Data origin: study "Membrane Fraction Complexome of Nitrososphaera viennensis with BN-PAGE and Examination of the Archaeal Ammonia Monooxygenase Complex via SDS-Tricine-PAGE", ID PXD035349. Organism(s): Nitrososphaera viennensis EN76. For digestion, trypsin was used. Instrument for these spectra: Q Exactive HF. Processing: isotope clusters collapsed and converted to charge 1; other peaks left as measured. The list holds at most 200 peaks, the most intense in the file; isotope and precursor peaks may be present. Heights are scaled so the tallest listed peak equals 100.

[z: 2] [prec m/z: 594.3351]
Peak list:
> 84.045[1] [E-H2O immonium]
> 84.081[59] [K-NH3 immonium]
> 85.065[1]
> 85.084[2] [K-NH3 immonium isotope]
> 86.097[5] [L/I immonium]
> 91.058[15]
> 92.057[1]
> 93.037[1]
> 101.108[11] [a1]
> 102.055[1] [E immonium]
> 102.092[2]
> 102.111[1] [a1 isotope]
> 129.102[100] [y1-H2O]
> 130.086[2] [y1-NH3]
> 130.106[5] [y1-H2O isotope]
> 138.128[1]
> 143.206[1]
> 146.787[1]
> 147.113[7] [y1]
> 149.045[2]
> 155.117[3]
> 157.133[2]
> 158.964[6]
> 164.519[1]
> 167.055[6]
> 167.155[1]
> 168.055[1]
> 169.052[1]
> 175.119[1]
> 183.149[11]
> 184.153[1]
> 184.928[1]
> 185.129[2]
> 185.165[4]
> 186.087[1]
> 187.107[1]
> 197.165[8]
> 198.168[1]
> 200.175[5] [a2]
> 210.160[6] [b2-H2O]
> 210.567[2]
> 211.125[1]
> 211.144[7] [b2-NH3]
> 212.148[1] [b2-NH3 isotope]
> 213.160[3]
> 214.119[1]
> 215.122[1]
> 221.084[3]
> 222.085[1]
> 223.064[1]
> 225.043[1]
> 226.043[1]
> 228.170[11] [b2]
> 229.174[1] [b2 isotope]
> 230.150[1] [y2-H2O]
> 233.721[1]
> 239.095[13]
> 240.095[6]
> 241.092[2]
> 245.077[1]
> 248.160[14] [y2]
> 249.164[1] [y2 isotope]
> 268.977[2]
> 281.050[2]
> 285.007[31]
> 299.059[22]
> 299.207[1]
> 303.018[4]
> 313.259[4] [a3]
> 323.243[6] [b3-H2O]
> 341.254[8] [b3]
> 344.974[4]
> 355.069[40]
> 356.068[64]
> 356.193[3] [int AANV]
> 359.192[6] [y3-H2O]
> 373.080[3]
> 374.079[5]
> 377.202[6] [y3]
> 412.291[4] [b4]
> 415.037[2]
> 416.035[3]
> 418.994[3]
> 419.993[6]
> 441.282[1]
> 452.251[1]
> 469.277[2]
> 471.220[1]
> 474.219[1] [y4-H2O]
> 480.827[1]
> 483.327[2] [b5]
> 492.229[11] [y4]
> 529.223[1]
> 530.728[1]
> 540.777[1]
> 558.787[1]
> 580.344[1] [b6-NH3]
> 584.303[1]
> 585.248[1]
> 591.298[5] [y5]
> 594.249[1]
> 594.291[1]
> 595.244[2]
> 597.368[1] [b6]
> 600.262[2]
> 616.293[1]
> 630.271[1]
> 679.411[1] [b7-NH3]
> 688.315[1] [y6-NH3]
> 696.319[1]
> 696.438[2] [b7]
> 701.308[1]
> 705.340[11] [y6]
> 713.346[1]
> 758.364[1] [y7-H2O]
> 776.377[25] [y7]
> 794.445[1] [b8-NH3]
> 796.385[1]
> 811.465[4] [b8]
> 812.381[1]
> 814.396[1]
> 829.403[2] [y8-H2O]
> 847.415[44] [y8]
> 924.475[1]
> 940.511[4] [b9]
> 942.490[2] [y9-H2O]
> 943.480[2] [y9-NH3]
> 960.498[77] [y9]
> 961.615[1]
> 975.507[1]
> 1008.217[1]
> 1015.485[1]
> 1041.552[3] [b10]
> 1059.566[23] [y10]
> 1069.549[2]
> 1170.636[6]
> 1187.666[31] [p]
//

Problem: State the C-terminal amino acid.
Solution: The residue is lysine (K).

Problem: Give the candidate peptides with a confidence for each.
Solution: KVIAANVDETK (99%)

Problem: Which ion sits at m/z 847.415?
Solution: The ion y8 accounts for m/z 847.415: the last 8 residues (AANVDETK), charge 1+.

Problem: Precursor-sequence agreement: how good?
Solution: The expected m/z is 594.3352, making the error -0.1 ppm.

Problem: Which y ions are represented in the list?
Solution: y1, y2, y3, y4, y5, y6, y7, y8, y9 and y10.

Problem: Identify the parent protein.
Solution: ABC uptake transporter, substrate-binding protein (NVIE_024150, A0A060HND3), residues 265 to 275.